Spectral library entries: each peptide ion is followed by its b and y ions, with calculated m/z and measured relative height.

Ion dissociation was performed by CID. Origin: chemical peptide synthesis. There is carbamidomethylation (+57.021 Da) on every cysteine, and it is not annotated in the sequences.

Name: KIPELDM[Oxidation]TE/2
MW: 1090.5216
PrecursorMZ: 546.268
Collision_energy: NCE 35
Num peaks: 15
242.186 27 b2
249.108 7 y2
339.239 2 b3
396.144 5 y3
422.218 1 b7++
468.282 11 b4
472.742 9 b8++
511.170 39 y4
581.366 37 b5
624.255 11 y5
696.393 14 b6
753.297 5 y6
843.428 12 b7
850.350 100 y7
944.476 17 b8

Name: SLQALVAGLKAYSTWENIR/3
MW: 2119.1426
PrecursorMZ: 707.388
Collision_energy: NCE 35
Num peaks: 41
288.203 4 y2
329.182 7 b3
359.188 7 y5++
400.219 16 b4
402.246 20 y3
409.711 9 y6++
453.227 9 y7++
491.308 16 b10++
513.303 33 b5
526.827 24 b11++
531.289 60 y4
534.759 13 y8++
570.278 9 y9++
608.358 22 b12++
612.372 38 b6
634.325 20 y10++
651.874 18 b13++
683.409 49 b7
690.867 36 y11++
717.368 51 y5
719.378 96 y12++
740.430 11 b8
754.896 73 y13++
795.438 24 b15++
804.431 89 y14++
818.416 31 y6
853.514 27 b9
859.959 24 b16++
860.973 44 y15++
896.491 82 y16++
905.448 58 y7
916.981 7 b17++
960.521 100 y17++
973.523 22 b18++
981.609 9 b10
1052.646 42 b11
1068.511 22 y8
1139.548 20 y9
1215.710 13 b12
1302.742 4 b13
1403.789 4 b14

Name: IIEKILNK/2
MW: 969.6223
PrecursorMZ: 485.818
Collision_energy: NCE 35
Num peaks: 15
147.113 2 y1
227.175 24 b2
242.660 3 b4++
244.166 3 y4++
261.156 11 y2
356.218 5 b3
372.734 9 y6++
374.240 10 y3
429.276 39 y7++
597.397 10 b5
615.419 20 y5
710.481 11 b6
744.461 100 y6
824.524 6 b7
857.545 10 y7

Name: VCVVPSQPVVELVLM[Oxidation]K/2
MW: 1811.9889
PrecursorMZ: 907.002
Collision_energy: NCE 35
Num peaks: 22
260.106 3 b2
294.148 1 y2
359.175 21 b3
407.232 2 y3
458.243 19 b4
506.301 1 y4
619.385 1 y5
678.384 17 y12++
727.918 4 y13++
748.427 3 y6
770.387 9 b7
777.452 2 y14++
857.468 1 y15++
1043.617 17 y9
1065.576 2 b10
1171.676 2 y10
1194.619 1 b11
1258.708 2 y11
1355.760 100 y12
1406.771 3 b13
1454.829 6 y13
1553.897 2 y14

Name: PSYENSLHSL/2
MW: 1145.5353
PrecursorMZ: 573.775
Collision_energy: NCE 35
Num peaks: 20
185.092 14 b2
219.134 10 y2
348.155 7 b3
356.193 27 y3
464.712 88 b8++
469.277 10 y4
477.198 26 b4
481.733 5 y8++
508.228 100 b9++
525.249 2 y9++
556.309 37 y5
591.241 7 b5
670.352 32 y6
678.273 4 b6
791.357 17 b7
799.394 24 y7
928.416 20 b8
962.458 53 y8
1015.448 1 b9
1049.490 29 y9